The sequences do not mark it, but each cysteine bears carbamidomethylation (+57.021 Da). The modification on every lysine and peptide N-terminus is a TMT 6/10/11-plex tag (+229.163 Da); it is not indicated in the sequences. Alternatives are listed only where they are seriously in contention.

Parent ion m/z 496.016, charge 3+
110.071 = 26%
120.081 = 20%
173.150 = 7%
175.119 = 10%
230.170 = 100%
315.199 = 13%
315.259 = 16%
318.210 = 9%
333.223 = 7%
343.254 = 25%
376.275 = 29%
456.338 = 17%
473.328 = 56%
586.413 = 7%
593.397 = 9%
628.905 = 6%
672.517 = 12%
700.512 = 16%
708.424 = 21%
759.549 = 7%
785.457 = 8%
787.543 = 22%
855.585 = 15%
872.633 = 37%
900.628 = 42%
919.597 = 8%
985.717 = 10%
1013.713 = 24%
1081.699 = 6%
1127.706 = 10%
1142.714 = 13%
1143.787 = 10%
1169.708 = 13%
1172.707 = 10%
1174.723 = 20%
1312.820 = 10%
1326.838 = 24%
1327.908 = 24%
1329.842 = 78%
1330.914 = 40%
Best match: IKSLLPK
Chance of being right: 99%
Modified residues: only the fixed ones; Molecular formula: C62[13C]12H131N12[15N]3O15; Monoisotopic mass: 1485.0263 Da; Intensity explained: 49%; Backbone bonds with an ion: 6 of 6; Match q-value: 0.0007; Source protein: Complement factor I (CFI, P05156); Organism: Homo sapiens; Observed mass: 1485.026 Da
Peak annotations: {"tag ion": 230.170, "y2": 473.328, "b4": 900.628, "a4": 872.633, "y1": 376.275, "b1": 343.254, "b5": 1013.713, "b3": 787.543, "a1": 315.259, "b2": 700.512, "a2": 672.517, "y6": 1143.787, "a5": 985.717, "a3": 759.549, "y3": 586.413}

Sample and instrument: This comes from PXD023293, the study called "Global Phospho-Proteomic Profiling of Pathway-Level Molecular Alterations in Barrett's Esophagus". Biological source: Homo sapiens. Sample conditions: material: esophageal biopsy; multiplexed: Barrett's esophagus, paired adjacent normal and non-Barrett's control biopsies. The enzyme used for digestion was trypsin. Which instrument? Q Exactive HF-X. Note that fragments of known charge are reported as if singly charged.